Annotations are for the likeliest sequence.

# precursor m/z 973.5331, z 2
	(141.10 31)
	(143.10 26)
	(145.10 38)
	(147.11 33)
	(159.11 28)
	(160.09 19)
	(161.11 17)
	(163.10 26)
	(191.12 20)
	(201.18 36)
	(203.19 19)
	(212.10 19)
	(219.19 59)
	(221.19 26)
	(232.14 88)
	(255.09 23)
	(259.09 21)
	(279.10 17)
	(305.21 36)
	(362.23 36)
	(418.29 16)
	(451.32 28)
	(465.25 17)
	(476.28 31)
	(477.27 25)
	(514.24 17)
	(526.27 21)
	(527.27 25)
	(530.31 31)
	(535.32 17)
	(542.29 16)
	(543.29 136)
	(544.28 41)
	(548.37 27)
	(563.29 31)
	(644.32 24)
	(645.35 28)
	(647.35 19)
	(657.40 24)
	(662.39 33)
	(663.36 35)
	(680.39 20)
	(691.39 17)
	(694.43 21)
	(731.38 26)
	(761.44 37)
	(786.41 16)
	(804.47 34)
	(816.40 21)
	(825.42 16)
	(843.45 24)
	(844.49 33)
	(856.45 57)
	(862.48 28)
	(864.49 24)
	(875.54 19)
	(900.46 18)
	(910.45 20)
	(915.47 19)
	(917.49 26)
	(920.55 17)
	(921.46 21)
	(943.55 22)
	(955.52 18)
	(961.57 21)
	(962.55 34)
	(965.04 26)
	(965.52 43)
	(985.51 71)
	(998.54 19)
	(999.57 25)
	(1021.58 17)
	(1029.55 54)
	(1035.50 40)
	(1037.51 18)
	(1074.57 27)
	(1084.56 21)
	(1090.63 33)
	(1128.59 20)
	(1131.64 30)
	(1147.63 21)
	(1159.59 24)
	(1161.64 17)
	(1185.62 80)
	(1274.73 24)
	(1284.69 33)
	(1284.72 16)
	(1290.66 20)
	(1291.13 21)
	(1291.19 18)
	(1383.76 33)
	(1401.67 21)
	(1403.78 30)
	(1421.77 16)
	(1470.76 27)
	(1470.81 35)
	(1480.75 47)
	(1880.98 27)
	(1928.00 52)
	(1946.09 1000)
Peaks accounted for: y2 (232.14); y5 (543.29); y8 (856.45); y9 (985.51); y10 (1084.56); y11 (1185.62); y12 (1284.69); y13 (1383.76); y14 (1470.76); b1 (362.23); b2 (476.28); b5 (761.44); b6 (862.48); b7 (961.57); b9 (1161.64); b10 (1274.73); b11 (1403.78); y5-NH3 (526.27); b4-NH3 (645.35); b6-H2O (844.49); b7-H2O (943.55); a3 (535.32); whole tag (305.21)
Peptide call: [+304.2054]-GNSVVTVEALEPVN[+0.9840]RG (prob. 95%)
Mods: an iTRAQ 8-plex tag on the N-terminus and deamidation on N14; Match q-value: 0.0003; Protein: Small nuclear ribonucleoprotein G (Ahy_A06g030616, A0A445CWU1); Location: 64-79; Protein's organism: Arachis hypogaea; Order not shown by the fragments: P12-N14, R15-G16

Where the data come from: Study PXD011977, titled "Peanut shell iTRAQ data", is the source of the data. The specimen is from Arachis hypogaea. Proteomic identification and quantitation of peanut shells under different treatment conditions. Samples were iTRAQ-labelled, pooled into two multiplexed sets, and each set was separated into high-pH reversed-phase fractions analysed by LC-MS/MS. Sample details: run type: fraction series; material: shell; extract: high-pH reversed-phase peptide fraction; itraq channels: mixed treatment conditions. The protease used was trypsin. Recorded on TripleTOF 5600.